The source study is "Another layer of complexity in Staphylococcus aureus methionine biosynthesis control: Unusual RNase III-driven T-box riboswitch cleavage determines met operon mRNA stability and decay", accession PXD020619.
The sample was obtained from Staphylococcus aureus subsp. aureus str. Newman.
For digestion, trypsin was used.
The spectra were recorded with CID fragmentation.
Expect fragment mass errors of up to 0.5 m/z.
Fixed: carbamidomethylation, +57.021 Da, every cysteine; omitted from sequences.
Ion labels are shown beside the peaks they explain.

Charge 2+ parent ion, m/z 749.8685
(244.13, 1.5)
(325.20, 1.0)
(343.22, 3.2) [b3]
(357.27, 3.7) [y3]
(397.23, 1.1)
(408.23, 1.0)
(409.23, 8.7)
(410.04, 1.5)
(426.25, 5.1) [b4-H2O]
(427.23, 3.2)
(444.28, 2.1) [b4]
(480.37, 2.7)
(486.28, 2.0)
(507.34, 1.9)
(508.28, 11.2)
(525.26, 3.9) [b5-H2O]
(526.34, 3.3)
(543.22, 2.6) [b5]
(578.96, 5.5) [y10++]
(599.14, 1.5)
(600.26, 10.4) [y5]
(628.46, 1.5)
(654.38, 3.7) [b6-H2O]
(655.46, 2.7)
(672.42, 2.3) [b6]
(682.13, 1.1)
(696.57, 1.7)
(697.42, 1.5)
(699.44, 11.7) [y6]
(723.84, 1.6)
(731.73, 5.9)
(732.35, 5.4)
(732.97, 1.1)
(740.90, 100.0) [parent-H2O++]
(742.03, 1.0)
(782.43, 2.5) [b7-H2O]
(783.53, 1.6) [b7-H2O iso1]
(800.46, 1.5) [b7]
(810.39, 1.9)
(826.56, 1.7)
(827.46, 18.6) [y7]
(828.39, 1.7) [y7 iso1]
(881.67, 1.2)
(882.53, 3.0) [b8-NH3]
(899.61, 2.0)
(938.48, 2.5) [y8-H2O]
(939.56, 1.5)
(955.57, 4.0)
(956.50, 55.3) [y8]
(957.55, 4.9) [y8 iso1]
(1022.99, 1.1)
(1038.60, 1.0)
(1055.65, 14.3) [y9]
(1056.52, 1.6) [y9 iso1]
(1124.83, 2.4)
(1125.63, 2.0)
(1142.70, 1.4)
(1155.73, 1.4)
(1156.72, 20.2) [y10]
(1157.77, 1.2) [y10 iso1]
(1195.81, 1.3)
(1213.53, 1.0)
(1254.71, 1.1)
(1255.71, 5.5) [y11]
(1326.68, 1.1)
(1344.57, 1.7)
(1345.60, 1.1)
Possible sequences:
- QDVTVEQVNEAMK(+8.01) (99%)
Modifications: a heavy SILAC label on K13 | Formula: C55[13C]6H103N15[15N]2O24S | Share of listed intensity explained: 76% | Bond coverage: 8 of 12 | Order taken from the database: Q1-D2, N9-E10, A11-K13